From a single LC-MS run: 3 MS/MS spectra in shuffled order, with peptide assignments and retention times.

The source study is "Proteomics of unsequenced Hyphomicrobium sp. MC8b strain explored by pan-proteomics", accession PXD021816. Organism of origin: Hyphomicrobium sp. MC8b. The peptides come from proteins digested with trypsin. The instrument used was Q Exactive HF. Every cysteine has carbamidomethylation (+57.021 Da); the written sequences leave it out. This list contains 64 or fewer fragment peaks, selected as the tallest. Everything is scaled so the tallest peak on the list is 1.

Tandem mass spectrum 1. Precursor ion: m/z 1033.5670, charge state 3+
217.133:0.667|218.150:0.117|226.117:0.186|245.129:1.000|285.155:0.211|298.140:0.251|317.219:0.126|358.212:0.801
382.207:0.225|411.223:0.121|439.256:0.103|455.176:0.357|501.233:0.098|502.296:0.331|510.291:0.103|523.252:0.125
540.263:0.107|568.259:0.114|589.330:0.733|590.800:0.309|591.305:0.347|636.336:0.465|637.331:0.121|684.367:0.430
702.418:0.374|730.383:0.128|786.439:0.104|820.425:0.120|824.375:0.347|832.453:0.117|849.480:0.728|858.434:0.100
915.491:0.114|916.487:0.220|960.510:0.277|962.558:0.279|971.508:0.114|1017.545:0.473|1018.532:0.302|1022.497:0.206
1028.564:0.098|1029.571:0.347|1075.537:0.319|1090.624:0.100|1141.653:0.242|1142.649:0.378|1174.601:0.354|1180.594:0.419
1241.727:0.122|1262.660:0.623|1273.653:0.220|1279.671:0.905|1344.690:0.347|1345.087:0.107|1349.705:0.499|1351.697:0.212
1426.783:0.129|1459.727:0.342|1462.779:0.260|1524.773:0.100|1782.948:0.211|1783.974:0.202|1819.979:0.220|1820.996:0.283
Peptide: LPEAPQPVANYVPFLISGDQLFISGQVAK
Confidence: 90%
Identified fragments: 1279.671 b(12) | 358.212 internal-PFL | 589.330 y(6) | 849.480 y(8) | 1262.660 y(12) | 1349.705 y(13) | 1017.545 b(10) | 636.336 b(6) | 1180.594 b(11) | 702.418 y(7) | 502.296 y(5) | 1820.996 y(17) M+1 | 962.558 y(9) | 1462.779 y(14) | 298.140 internal-PEA | 382.207 internal-PVAN | 1819.979 y(17) | 285.155 internal-VAN | 317.219 y(3) | 523.252 internal-PEAPQ | 411.223 b(4) | 832.453 b(8) | 218.150 y(2) | 1090.624 y(10)
Retention time: 88.7 min

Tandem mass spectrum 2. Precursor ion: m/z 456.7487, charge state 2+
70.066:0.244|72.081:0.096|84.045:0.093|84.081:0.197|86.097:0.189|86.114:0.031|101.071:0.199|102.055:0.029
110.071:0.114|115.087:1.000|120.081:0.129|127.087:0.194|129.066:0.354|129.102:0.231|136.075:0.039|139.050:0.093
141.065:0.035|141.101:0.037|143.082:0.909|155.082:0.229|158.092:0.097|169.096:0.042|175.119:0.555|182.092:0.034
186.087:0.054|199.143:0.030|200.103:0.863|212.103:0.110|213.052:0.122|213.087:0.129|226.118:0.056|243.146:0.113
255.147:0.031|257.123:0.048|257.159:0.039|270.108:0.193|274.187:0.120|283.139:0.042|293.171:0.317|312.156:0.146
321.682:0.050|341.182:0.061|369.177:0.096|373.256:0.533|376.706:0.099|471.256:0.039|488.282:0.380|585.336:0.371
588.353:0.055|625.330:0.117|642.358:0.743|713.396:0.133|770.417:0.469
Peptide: AAGAGPDVVR
Confidence: 99%
Identified fragments: 115.087 a(2) | 143.082 b(2) | 200.103 b(3) | 642.358 y(6) | 175.119 y(1) | 373.256 y(3) | 770.417 y(8) | 488.282 y(4) | 585.336 y(5) | 129.066 internal-AG | 293.171 y(5)(2+) | 70.066 immonium P | 155.082 internal-GP | 101.071 internal-AG-CO | 127.087 internal-GP-CO | 270.108 internal-GPD | 312.156 internal-PDV | 713.396 y(7) | 213.087 internal-PD | 274.187 y(2) | 625.330 y(6)-NH3 | 376.706 y(8)-H2O(2+) | 158.092 y(1)-NH3 | 369.177 internal-GPDV | 72.081 immonium V | 226.118 internal-AGP | 186.087 internal-GAG | 321.682 y(6)(2+) | 257.123 internal-AGAG | 283.139 internal-GAGP | 471.256 y(4)-NH3 | 257.159 y(2)-NH3 | 182.092 b(3)-H2O | 199.143 internal-VV
Retention time: 17.8 min

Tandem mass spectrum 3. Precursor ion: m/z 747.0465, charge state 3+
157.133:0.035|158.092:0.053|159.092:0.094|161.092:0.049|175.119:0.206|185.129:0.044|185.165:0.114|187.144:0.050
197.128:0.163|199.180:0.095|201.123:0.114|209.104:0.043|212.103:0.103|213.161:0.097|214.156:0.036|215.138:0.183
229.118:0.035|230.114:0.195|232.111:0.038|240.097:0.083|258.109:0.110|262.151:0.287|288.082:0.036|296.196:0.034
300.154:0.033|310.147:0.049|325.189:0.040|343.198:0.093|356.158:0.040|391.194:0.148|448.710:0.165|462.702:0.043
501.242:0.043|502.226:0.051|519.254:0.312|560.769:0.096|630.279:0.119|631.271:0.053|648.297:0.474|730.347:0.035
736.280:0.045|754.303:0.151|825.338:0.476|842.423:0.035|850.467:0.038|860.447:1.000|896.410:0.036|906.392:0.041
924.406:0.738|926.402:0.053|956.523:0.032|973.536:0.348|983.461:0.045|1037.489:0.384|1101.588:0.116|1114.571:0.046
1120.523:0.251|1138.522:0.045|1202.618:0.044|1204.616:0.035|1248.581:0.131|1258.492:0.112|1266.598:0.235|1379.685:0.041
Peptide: N(+0.98)GDDLTHAVLTQIIVEQESR
Confidence: 99%
Identified fragments: 860.447 y(7) | 924.406 b(9) | 825.338 b(8) | 648.297 y(5) | 1037.489 b(10) | 973.536 y(8) | 519.254 y(4) | 262.151 y(2) | 1120.523 b(11)-H2O | 1266.598 b(12) | 175.119 y(1) | 230.114 internal-TQ | 215.138 internal-LT | 197.128 internal-LT-H2O | 754.303 b(7) | 391.194 y(3) | 1248.581 b(12)-H2O | 630.279 y(5)-H2O | 1101.588 y(9) | 185.165 internal-VL-CO | 201.123 internal-DL-CO | 258.109 internal-EQ | 212.103 internal-TQ-H2O | 213.161 internal-VL | 560.769 b(11)-H2O(2+) | 343.198 internal-LTQ | 240.097 internal-EQ-H2O | 631.271 y(5)-NH3 | 158.092 y(1)-NH3 | 502.226 y(4)-NH3 | 187.144 internal-LT-CO | 736.280 b(7)-H2O | 1138.522 b(11) | 462.702 b(9)(2+) | 209.104 internal-HA | 501.242 y(4)-H2O | 906.392 b(9)-H2O | 1379.685 b(13) | 325.189 internal-LTQ-H2O | 896.410 a(9) | 288.082 b(3) | 730.347 y(6)-NH3 | 842.423 y(7)-H2O | 229.118 internal-DL
Retention time: 83.9 min